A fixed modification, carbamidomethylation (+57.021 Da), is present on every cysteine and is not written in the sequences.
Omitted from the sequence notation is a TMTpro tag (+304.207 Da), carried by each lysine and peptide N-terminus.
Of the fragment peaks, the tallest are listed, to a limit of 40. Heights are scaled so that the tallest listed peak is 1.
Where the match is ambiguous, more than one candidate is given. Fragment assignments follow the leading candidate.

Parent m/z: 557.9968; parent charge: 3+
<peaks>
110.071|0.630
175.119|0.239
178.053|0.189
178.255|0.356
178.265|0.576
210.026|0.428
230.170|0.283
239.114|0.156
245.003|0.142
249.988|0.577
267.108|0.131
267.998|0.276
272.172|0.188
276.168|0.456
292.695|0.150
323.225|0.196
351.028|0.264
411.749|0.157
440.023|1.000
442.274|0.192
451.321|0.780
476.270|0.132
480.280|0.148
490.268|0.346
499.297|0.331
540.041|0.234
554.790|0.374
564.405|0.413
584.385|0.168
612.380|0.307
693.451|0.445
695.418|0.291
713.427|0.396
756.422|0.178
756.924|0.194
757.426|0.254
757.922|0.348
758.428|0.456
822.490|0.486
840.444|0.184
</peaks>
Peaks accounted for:
* 110.071 = H immonium
* 239.114 = TH internal
* 267.108 = HE internal
* 411.749 = y4 2+
* 442.274 = b1
* 451.321 = y1
* 480.280 = y5 2+
* 490.268 = b6 2+
* 499.297 = b2
* 554.790 = b7 2+
* 564.405 = y2
* 584.385 = a3
* 612.380 = b3
* 693.451 = y3
* 695.418 = b4-H2O
* 713.427 = b4
* 822.490 = y4
Hits:
#1 HGLTHEELK 99%
PTMs: only the fixed ones
Chemical formula: C62[13C]14H124N16[15N]4O21
Theoretical neutral mass: 1670.9601 Da
Error: +5.1 ppm
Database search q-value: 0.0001
Source protein: Thyroid hormone receptor-associated protein 3 (Thrap3, Q569Z6)
Organism: Mus musculus
Neutral mass: 1670.969 Da
Order not fixed by the main ion series: none

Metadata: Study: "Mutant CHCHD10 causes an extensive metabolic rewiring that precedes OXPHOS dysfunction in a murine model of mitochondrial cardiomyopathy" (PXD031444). The sample was obtained from Mus musculus. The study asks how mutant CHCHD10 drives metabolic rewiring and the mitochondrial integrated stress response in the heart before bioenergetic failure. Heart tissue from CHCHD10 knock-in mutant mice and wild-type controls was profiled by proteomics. Conditions of this sample: material: heart. Proteins were digested with trypsin. Data were collected with HCD fragmentation on Orbitrap Fusion Lumos.